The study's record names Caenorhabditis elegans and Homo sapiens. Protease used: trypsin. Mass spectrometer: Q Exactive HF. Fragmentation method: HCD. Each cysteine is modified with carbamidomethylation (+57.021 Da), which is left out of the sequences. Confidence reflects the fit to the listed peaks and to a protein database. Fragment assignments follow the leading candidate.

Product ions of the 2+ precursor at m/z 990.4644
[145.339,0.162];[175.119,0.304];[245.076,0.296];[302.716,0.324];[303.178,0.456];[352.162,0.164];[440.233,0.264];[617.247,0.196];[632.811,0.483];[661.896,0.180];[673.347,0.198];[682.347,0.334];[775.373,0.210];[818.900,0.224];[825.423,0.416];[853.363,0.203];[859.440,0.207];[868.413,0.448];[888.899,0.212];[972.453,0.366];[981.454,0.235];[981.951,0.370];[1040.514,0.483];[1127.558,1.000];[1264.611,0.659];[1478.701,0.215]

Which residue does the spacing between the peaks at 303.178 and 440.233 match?
For a gap of 137.055, the match is histidine (H), with residue mass 137.059.

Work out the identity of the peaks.
y10 (1127.56); y11 (1264.61); y9 (1040.51); y11++ (632.81); y2 (303.18); y16++ (868.41); y7 (825.42); parent-NH3++ (981.95); y12++ (682.35); y1 (175.12); b2 (245.08); y3 (440.23); parent-H2O++ (981.45); y15++ (818.90); y13 (1478.70); y14++ (775.37); b8 (853.36); y12-H2O++ (673.35); b6 (617.25); internal DVH (352.16)

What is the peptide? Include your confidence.
EDVSADVHSSQGSLQHQR
Posterior probability: 99%

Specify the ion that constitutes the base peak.
m/z: 1127.558 | Ion: y10 | Description: the last 10 residues (SSQGSLQHQR), charge 1+

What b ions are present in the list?
b2, b6 and b8.

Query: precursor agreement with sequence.
m/z calculated: 990.4619. Resulting error: +2.5 ppm.